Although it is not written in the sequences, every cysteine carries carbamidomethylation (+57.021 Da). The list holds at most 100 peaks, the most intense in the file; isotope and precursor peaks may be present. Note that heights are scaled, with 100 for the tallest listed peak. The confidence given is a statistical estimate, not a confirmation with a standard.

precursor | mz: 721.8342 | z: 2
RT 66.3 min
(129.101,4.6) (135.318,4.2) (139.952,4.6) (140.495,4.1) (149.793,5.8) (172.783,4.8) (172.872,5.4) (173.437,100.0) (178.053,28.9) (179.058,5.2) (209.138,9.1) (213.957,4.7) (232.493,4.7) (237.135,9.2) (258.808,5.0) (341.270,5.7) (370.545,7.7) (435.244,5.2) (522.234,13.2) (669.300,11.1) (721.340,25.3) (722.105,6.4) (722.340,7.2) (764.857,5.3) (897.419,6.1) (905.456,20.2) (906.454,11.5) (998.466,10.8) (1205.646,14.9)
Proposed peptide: TGGTQTDLFTCNK (confidence 0.90)
Mods: only the fixed ones | Calculated mass: 1441.6507 Da | Precursor error: +2.1 ppm | Intensity explained: 13% | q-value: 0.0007 | Protein's organism: Mus musculus
Fragment annotation:
m/z 129.101: y1-H2O
m/z 522.234: y4
m/z 669.300: y5
m/z 897.419: y7
m/z 998.466: y8

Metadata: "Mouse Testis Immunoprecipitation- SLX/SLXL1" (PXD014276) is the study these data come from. The origin of the sample is Mus musculus. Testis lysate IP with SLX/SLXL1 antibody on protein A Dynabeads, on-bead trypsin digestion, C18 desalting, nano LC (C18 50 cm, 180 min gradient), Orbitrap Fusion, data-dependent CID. Experimental condition: material: testis lysate; treatment: SLX/SLXL1 antibody immunoprecipitation. The enzyme used for digestion was trypsin. Peptide fragmentation: HCD.